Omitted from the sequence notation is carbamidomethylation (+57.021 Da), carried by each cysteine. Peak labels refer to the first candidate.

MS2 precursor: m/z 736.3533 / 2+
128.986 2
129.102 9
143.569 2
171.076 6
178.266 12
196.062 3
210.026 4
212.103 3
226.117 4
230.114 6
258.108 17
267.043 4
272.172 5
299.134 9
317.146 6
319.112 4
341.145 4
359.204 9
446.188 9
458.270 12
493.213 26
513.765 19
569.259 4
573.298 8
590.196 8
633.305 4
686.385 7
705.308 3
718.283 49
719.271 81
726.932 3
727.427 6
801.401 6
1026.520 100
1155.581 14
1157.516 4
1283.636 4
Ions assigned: 272.172 (y2 +PR); 359.204 (y3 +S); 458.270 (y4 +V); 573.298 (y5 +D); 686.385 (y6 +I); 801.401 (y7 +D); 1026.520 (y9 +PQ); 513.765 (y9++); 1283.636 (y11 +QE); 317.146 (b3 +STQ); 446.188 (b4 +E); 633.305 (y11-H2O++); 171.076 (b2-H2O); 299.134 (b3-H2O); 212.103 (int TQ-H2O); 226.117 (int PQ); 230.114 (int TQ); 258.108 (int QE); 341.145 (int PQD); 569.259 (int PQDID)
Match: STQEPQDIDVSPR
Confidence: 0.99
Could also be: none
Modified residues: none
Formula: C60H98N18O25
Explained intensity: 51%
Cleavages seen: 9 of 12
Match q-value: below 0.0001
Protein: Cytochrome P450 2A4 (Cyp2a4, P15392)
Residues: 464-476

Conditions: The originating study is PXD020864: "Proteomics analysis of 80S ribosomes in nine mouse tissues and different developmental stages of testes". Species: Mus musculus. Sample details: material: kidney; time: adult; extract: 80S ribosome (monosome) proteins. The digestion used trypsin. Instrument: Orbitrap Fusion Lumos; fragmentation: HCD.